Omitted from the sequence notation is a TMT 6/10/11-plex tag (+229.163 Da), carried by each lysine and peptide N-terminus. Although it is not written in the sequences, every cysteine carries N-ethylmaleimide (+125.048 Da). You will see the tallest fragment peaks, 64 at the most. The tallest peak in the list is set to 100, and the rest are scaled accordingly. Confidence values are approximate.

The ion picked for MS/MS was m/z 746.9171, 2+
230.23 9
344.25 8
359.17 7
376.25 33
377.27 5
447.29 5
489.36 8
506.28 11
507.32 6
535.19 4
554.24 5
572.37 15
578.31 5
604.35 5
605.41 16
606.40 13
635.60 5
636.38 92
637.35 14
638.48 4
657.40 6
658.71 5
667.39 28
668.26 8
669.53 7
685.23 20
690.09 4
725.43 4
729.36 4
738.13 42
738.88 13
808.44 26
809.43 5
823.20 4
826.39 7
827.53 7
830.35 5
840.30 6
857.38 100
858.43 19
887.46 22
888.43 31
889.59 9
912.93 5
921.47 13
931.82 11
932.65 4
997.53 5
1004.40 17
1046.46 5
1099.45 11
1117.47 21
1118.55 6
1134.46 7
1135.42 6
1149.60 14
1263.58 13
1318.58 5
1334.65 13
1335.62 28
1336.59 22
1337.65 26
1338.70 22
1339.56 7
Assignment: NCIGDFLK
Posterior probability: 99%
Modified residues: only the fixed ones
Chemical formula: C62[13C]8H111N13[15N]2O18S
Theoretical neutral mass: 1491.8161 Da
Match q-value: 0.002
Observed mass: 1491.820 Da
Stretches of unproven order: G4-D5
Matched peaks: b1 at 344.25, y1-NH3 at 359.17, y1 at 376.25, y1 13C at 377.27, y2 at 489.36, b2-H2O at 554.24, b2 at 572.37, y3 at 636.38, y3 13C at 637.35, a3 at 657.40, b3-H2O at 667.39, b3 at 685.23, b4-NH3 at 725.43, precursor-H2O++ at 738.13, y5 at 808.44, y5 13C at 809.43, b5-NH3 at 840.30, b5 at 857.38, b5 13C at 858.43, y6 at 921.47, b6 at 1004.40, b7-H2O at 1099.45, b7 at 1117.47, b7 13C at 1118.55, y7 at 1149.60

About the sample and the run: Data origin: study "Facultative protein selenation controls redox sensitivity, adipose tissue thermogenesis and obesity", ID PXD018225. This sample is of Mus musculus origin. Proteolysis was carried out with trypsin. The spectra come from LTQ Orbitrap Velos, and fragmentation was by CID. Low-resolution MS/MS; allow 0.5 m/z on fragment masses.